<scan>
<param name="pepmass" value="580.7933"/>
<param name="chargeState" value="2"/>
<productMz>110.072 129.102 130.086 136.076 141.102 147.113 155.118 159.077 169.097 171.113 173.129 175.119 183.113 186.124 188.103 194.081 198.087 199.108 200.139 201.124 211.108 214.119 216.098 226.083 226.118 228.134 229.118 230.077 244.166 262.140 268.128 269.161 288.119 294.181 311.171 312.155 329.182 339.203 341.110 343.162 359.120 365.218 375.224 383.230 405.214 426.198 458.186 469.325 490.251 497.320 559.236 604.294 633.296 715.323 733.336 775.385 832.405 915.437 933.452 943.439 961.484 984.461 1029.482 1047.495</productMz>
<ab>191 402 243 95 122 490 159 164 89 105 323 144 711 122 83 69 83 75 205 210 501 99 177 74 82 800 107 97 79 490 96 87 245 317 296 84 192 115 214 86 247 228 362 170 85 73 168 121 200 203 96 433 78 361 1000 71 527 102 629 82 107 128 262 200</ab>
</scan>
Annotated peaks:
733.336: y6
228.134: b2
183.113: internal TV-H2O
933.452: y8
832.405: y7
211.108: b2-NH3
147.113: y1
262.140: y2
604.294: y5
129.102: y1-H2O
375.224: y3
715.323: y6-H2O
173.129: internal TV-CO
311.171: b3-H2O
1029.482: y9-H2O
359.120: internal END
130.086: y1-NH3
341.110: internal END-H2O
201.124: internal TV
200.139: a2
490.251: y4
1047.495: y9
329.182: b3
216.098: internal NT
458.186: internal VEND
229.118: internal VE
915.437: y8-H2O
230.077: internal ND
343.162: internal VEN
312.155: b3-NH3
198.087: internal NT-H2O
188.103: internal NT-CO
Peptide: LNTVENDLDK
ID confidence: confident, 99%
Modified residues: none | Calculated mass: 1159.5721 Da | Mass error: -0.0 ppm | Bond coverage: 9 of 9 | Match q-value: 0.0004

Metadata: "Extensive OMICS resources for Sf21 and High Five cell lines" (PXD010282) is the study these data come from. The study's record names Spodoptera frugiperda and Trichoplusia ni. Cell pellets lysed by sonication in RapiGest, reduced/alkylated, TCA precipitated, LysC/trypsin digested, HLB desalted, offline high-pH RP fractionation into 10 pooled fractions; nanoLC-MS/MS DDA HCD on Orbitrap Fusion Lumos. Experimental condition: strain: Sf21; material: cells; extract: tryptic peptides, high pH reversed-phase prefractionated; method: MaxQuant Andromeda peak list, HCD FTMS. Proteolysis: trypsin. Fragments with a clear isotope pattern were recalculated as singly charged ions.